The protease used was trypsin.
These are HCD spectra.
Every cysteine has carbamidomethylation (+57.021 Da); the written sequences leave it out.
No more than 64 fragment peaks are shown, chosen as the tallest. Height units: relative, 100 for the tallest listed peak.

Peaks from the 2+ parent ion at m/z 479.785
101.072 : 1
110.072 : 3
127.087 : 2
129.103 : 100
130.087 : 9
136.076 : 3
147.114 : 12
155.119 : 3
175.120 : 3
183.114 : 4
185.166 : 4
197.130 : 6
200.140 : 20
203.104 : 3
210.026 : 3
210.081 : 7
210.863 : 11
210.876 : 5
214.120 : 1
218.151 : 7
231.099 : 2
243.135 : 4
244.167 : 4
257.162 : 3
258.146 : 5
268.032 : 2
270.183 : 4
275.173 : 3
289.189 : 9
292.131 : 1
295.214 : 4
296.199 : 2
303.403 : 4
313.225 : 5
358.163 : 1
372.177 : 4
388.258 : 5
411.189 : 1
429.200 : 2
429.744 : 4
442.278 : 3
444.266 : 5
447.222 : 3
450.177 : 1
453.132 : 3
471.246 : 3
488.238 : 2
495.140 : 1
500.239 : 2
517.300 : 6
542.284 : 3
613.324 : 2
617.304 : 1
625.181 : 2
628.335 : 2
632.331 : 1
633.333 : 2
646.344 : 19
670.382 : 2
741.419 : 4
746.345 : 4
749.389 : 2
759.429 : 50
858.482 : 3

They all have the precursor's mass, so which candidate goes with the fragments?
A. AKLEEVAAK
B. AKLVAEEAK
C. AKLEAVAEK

A: AKLEEVAAK.

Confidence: near certain, 99%
Fragment ions: 129.103: y1-H2O+, 130.087: y1-NH3+, 147.114: y1+, 183.114: b2-NH3+, 200.140: b2+, 218.151: y2+, 243.135: internal LE, 289.189: y3+, 295.214: b3-H2O+, 296.199: b3-NH3+, 313.225: b3+, 358.163: internal EEV, 372.177: internal LEE, 388.258: y4+, 429.200: internal EEVA, 444.266: y8++, 471.246: internal LEEV, 517.300: y5+, 628.335: y6-H2O+, 646.344: y6+, 670.382: b6+, 741.419: b7+, 759.429: y7+